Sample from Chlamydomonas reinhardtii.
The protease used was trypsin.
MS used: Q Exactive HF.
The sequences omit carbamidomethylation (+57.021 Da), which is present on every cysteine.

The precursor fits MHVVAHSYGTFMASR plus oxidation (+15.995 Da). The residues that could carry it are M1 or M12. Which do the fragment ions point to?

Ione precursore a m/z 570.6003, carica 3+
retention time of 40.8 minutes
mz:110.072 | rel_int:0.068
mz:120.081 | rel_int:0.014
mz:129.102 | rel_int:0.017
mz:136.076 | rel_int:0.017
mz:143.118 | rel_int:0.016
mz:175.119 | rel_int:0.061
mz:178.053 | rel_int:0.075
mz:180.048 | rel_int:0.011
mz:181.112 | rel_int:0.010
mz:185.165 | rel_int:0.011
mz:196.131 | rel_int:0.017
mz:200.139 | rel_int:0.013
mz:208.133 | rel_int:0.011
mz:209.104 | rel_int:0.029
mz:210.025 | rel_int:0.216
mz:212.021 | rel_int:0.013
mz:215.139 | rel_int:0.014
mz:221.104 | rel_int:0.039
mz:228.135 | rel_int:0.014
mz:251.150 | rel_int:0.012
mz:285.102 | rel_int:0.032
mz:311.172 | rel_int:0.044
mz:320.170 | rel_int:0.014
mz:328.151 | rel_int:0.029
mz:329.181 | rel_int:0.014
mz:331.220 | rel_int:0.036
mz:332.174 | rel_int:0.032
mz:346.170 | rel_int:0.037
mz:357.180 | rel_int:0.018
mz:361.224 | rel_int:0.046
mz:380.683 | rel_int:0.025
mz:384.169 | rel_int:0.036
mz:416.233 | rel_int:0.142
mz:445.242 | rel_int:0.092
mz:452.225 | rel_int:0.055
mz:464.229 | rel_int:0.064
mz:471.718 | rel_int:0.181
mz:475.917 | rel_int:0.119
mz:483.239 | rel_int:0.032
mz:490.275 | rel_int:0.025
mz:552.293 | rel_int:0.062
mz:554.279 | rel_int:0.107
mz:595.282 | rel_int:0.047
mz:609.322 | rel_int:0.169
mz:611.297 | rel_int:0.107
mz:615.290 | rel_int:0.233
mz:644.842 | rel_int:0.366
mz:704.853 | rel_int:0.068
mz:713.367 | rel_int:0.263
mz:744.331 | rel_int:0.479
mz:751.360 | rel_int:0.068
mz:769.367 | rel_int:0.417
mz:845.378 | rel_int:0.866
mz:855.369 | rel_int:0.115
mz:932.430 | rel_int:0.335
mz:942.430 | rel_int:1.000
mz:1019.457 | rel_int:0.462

M1 accounts for y7 at 769.367, y8 at 932.430 and y9 at 1019.457, which M12 cannot do. site: M1 | peptide: M[Oxidation]HVVAHSYGTFMASR.

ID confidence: 99%
Fragment ions:
1019.457	y9
769.367	y7
932.430	y8
554.279	b5
611.297	y5
110.072	Imm-H
751.360	y7-18
464.229	y4
175.119	y1
221.104	b2-64
346.170	b6(2+)
384.169	b3
285.102	b2
483.239	b4
490.275	b5-64
380.683	b7-18(2+)
136.076	Imm-Y
120.081	Imm-F
320.170	b3-64